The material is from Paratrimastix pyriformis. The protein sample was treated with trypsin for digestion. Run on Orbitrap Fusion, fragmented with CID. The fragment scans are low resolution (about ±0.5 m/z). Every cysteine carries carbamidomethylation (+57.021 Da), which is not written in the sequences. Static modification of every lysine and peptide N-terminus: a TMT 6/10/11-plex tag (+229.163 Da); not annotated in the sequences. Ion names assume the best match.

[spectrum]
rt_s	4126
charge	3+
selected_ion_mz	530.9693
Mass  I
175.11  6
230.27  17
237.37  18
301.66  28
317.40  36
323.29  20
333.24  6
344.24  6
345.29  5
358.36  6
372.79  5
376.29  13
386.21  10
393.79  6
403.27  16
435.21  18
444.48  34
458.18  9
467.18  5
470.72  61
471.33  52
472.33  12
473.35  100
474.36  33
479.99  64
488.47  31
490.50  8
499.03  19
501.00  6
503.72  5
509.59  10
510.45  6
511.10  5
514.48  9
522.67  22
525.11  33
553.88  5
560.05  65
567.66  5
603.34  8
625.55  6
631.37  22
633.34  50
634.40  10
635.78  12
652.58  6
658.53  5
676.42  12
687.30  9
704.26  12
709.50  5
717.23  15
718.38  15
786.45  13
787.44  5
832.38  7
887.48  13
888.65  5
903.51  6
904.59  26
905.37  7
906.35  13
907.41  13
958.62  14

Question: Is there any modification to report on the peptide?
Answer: Nope.

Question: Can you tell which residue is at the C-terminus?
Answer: K, that is, lysine.

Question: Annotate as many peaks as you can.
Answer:
376.29	y1 +K
473.35	y2 +P
237.37	y2++
633.34	y3 +C
317.40	y3++
403.27	y5++ +TA
904.59	y6 +V
786.45	b5
393.79	b5++
887.48	b6 +T
444.48	b6++
958.62	b7 +A
479.99	b7++
560.05	b8++ +C
358.36	y1-H2O
470.72	b7-H2O++
687.30	b4 or y4-NH3
525.11	parent-H2O+++
474.36	y2 isotope
634.40	y3 isotope
888.65	b6 isotope

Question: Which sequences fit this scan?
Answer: VTEQVTACPK
Assignment confidence: very high, 99%

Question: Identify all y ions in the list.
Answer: y1, y2, y3, y5 and y6.

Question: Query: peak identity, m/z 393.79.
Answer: The ion observed at m/z 393.79 is b5++. It represents the first 5 residues (VTEQV), charge 2+.

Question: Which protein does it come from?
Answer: E3 ubiquitin-protein ligase HECTD1 (PAPYR_6347, A0ABQ8UI26), residues 75 to 84; the same sequence is also encoded elsewhere (other genes: 1).

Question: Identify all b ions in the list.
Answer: b5, b6, b7 and b8.